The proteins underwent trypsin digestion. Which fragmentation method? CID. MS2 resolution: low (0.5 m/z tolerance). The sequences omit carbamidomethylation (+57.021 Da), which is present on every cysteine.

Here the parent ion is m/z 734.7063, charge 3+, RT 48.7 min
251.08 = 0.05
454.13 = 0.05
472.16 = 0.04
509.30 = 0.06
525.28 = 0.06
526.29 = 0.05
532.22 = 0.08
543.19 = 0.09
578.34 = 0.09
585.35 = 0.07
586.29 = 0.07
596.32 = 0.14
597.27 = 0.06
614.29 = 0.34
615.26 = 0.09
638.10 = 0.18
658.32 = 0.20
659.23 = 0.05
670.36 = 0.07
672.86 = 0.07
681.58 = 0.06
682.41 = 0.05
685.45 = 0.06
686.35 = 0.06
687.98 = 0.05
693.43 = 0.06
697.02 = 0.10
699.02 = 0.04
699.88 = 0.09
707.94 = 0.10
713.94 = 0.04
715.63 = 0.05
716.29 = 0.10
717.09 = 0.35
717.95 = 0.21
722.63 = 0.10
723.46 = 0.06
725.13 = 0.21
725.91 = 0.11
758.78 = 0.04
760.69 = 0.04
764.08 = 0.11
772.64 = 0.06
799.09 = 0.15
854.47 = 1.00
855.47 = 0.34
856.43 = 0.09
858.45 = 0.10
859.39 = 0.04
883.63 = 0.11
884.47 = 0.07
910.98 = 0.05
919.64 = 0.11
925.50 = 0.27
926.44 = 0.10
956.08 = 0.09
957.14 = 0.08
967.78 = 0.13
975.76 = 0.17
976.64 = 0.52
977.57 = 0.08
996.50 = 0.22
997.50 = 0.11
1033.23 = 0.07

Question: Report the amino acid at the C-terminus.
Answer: Arginine (R)

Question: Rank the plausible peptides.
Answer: HLNAGIFGPGADGHSLPAEVSR
Probability correct: 99%

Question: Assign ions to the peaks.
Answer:
b2	251.08
y5-H2O	543.19
a6	578.34
y6	658.32
y6 iso1	659.23
b14²⁺	672.86
y14²⁺	697.02
b15²⁺ or y15-H2O²⁺	716.29
b16-H2O²⁺	764.08
y16²⁺	799.09
y8	858.45
y8 iso1	859.39
y19²⁺	919.64
y20²⁺	976.64
y21²⁺	1033.23

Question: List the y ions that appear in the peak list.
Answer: y6, y8, y14, y16, y19, y20 and y21.

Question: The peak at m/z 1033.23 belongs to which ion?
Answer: m/z 1033.23 represents y21²⁺, namely the last 21 residues (LNAGIFGPGADGHSLPAEVSR), charge 2+.

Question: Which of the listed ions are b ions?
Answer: b2 and b14.

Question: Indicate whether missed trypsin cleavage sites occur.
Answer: Count: 0.